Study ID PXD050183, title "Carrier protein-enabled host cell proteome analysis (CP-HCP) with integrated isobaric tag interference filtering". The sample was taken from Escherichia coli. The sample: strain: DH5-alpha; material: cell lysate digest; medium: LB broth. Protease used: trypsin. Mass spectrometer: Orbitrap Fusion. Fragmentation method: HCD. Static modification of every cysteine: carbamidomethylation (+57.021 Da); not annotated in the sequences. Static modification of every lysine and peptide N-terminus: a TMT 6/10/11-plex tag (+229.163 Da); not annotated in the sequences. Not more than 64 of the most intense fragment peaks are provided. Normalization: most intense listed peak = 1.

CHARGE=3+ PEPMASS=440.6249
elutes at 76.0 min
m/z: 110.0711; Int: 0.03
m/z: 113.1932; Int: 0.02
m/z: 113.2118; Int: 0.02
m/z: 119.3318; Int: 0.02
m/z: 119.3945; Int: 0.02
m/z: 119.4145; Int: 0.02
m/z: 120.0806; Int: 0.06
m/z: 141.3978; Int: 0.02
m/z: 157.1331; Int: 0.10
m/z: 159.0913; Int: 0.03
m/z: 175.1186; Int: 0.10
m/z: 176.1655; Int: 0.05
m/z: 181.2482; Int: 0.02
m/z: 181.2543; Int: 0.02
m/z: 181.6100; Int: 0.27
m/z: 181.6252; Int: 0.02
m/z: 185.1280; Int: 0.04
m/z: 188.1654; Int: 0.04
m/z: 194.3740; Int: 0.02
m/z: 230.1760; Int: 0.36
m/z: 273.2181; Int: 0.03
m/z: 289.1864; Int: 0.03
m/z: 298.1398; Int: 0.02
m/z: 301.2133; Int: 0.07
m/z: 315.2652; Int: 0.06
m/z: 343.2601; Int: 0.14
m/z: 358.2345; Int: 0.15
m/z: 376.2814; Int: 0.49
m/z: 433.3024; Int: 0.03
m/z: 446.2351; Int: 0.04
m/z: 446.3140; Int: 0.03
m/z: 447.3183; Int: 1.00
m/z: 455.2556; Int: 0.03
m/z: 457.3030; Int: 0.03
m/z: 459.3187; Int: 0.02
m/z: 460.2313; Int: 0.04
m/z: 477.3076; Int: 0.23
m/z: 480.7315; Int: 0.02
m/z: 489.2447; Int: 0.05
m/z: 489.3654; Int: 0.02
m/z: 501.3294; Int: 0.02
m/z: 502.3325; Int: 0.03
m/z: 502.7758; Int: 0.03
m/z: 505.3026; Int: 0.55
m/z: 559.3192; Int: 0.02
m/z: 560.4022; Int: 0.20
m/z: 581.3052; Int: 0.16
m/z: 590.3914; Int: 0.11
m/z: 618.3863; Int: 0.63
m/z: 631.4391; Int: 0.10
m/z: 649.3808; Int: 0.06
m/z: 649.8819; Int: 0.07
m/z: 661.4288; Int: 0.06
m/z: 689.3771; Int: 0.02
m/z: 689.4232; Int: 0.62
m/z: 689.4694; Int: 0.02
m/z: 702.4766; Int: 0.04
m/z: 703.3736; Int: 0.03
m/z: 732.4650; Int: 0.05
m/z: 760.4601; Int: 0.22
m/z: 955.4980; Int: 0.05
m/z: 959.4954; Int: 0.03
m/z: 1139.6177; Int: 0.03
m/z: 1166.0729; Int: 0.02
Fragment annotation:
y_1+	376.2814
y_2+	447.3183
y_3+	560.4022
y_4+	631.4391
y_5+	702.4766
b_1+	301.2133
b_2+	358.2345
b_3+	505.3026
b_4+	618.3863
b_5+	689.4232
b_6+	760.4601
a_1+	273.2181
a_3+	477.3076
a_4+	590.3914
a_5+	661.4288
a_6+	732.4650
imm(F)	120.0806
First choice: AGFLAAIAK (0.99)
Mods: only the fixed ones
Formula: C57[13C]8H108N12[15N]2O14
Precursor mass error: +11.4 ppm
Share of listed intensity explained: 66%
Bonds covered: 8 of 8
Observed mass: 1318.853 Da